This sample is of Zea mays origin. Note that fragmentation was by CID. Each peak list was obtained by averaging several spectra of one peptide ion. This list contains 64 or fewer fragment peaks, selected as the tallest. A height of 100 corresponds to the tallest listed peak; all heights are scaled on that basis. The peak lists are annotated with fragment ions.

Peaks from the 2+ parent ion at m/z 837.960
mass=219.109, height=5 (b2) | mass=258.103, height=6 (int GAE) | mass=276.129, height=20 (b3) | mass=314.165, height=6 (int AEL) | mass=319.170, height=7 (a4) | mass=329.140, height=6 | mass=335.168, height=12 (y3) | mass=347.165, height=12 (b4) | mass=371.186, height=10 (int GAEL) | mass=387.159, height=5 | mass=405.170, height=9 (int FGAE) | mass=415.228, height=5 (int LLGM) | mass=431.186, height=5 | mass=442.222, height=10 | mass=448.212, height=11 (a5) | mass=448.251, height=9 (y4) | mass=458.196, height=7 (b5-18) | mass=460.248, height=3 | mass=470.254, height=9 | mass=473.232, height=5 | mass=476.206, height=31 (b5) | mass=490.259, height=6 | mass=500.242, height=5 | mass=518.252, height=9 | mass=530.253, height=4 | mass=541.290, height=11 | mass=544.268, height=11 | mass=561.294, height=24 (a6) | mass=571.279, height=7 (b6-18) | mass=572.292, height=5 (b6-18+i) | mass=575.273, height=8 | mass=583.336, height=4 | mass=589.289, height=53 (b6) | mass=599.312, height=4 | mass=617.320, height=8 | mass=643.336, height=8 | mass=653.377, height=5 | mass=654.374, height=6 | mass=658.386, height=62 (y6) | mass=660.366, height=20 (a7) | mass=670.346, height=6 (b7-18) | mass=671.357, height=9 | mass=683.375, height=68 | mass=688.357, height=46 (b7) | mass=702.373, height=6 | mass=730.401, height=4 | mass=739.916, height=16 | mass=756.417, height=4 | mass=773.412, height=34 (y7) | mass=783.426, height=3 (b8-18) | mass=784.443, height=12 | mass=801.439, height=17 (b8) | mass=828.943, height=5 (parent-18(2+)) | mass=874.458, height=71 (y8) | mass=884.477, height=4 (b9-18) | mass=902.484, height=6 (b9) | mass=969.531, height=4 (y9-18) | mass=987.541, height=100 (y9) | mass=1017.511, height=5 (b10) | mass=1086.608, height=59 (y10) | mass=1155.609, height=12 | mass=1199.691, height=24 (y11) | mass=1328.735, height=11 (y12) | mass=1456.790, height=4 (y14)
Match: AFGAELVLTDPLLGMK
Conf.: 0.99
Formula: C77H127N17O22S
Order taken from the database: A1-F2, P11-L12, G14-K16